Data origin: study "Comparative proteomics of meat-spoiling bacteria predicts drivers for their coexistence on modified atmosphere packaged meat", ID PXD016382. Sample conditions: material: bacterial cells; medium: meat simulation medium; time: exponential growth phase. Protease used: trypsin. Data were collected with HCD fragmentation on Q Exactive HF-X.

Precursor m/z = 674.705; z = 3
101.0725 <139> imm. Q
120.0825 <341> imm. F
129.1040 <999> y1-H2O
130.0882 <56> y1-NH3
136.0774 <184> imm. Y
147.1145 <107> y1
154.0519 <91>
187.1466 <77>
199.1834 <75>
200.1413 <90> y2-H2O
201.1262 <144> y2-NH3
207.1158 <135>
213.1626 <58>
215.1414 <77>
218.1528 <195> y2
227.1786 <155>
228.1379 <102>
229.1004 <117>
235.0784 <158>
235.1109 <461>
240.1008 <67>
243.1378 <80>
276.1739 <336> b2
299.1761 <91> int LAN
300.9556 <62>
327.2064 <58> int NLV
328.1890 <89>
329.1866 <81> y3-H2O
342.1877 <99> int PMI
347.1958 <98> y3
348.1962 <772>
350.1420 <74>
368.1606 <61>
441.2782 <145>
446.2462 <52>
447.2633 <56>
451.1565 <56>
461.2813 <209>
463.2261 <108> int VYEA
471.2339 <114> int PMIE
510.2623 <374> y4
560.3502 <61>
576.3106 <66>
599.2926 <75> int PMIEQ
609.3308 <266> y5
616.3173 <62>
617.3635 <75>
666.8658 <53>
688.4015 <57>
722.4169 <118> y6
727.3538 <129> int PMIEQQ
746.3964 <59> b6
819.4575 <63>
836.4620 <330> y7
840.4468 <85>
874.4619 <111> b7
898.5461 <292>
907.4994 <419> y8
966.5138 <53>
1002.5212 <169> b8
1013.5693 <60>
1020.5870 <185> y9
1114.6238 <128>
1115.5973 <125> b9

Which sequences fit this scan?
1. FKPMIEQQLANLVYEAK, 0.99

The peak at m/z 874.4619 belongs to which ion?
m/z: 874.4619 | Ion: b7 | Description: the first 7 residues (FKPMIEQ), charge 1+

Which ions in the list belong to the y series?
y1, y2, y3, y4, y5, y6, y7, y8 and y9.

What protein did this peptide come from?
Argininosuccinate synthase (argG, A0AB35FXF0, Leuconostoc gelidum), residues 298 to 314 (other genes whose proteins hold it: 1).